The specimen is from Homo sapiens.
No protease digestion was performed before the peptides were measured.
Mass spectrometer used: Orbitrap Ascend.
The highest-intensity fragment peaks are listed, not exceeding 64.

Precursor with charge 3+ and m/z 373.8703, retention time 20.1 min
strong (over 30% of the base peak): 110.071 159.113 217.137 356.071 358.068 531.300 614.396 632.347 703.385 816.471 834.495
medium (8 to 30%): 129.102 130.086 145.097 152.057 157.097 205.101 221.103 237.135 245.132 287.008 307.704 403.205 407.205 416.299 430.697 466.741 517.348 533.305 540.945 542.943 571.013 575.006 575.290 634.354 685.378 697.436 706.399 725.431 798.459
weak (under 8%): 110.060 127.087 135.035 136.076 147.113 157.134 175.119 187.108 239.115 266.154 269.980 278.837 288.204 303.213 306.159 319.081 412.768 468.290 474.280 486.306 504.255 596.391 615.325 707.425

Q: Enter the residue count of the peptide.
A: A total of 11 residues.

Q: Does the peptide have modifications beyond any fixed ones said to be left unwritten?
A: Nope.

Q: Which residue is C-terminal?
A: Lysine, written K.

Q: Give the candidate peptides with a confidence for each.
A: ATMLATGGNRK
Probability: 99%

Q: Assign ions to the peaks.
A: 129.10 (y1-H2O), 130.09 (y1-NH3), 145.10 (a2), 147.11 (y1), 266.15 (y5 2+), 303.21 (y2), 474.28 (y4), 531.30 (y5), 615.33 (y6-NH3), 632.35 (y6), 685.38 (y7-H2O), 703.39 (y7), 798.46 (y8-H2O), 816.47 (y8)

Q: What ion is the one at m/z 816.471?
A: Assignment for m/z 816.471: y8, i.e. the last 8 residues (LATGGNRK), charge 1+.

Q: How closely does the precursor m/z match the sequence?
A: A theoretical m/z of 373.8695 puts the error at +2.2 ppm.

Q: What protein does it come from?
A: Growth hormone-inducible transmembrane protein (GHITM, Q9H3K2), residues 334 to 344.

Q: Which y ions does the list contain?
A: y1, y2, y4, y5, y6, y7 and y8.